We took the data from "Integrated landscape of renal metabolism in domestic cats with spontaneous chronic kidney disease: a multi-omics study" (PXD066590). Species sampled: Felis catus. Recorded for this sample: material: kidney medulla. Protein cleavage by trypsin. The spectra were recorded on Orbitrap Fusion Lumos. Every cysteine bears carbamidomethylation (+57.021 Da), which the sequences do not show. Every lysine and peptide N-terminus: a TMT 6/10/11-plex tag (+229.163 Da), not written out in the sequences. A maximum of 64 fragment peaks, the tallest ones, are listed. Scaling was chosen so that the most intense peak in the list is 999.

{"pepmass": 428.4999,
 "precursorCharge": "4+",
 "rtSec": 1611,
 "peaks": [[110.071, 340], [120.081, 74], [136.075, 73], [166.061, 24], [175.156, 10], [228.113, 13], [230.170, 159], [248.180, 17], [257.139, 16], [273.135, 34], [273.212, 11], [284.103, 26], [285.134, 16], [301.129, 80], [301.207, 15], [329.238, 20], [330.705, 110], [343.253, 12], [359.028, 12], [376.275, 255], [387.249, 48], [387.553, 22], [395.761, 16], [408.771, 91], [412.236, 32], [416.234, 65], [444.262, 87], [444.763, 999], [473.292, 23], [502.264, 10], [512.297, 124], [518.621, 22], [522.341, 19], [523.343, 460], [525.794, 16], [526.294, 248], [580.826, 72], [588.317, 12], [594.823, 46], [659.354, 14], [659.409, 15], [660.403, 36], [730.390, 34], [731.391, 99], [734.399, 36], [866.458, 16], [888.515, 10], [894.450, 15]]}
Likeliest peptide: ADKDYHFK
Posterior probability: 99%
Precursor mass error: -0.3 ppm
Bond coverage: 7 of 7
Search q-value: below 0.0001
Protein: Nucleophosmin (NPM1, A0ABI7YET5)
Residues: 25-32
Species: Felis catus
Neutral mass: 1709.970 Da
Residues whose order the peaks leave open: none
Matched peaks: 110.071 (H immonium), 120.081 (F immonium), 136.075 (Y immonium), 230.170 (intact tag), 257.139 (internal HF-CO), 273.135 (internal YH-CO), 273.212 (a1), 285.134 (internal HF), 301.129 (internal YH), 301.207 (b1), 330.705 (y3²⁺), 376.275 (y1), 387.249 (b3²⁺), 412.236 (y4²⁺), 416.234 (b2), 444.763 (b4²⁺), 473.292 (internal DK), 523.343 (y2), 526.294 (b5²⁺), 588.317 (internal DKD), 594.823 (b6²⁺), 659.354 (b7-H2O²⁺), 660.403 (y3), 888.515 (b4)